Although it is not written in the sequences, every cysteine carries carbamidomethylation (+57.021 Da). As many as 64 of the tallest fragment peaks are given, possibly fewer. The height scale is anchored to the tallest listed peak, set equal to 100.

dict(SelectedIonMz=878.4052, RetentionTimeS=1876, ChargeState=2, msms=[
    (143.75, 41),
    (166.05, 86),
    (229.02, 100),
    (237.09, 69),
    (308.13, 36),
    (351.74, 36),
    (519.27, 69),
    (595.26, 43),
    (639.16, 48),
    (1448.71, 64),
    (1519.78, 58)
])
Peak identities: y1 (166.05); y2 (237.09); y3 (308.13); b4 (519.27); b11-H2O 2+ (595.26); b13 (1448.71)
Candidate peptides:
* RQAYTGNNSSQIQAAM(ox), highly likely
Modified residues: oxidation on M16 | Chemical formula: C70H114N24O27S | Matched intensity: 57% | Bonds covered: 4 of 15 | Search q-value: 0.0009 | Neutral mass: 1754.796 Da

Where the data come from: Species: Homo sapiens. Digestion protease: Lys-N. Instrument and fragmentation method: Orbitrap Eclipse, HCD.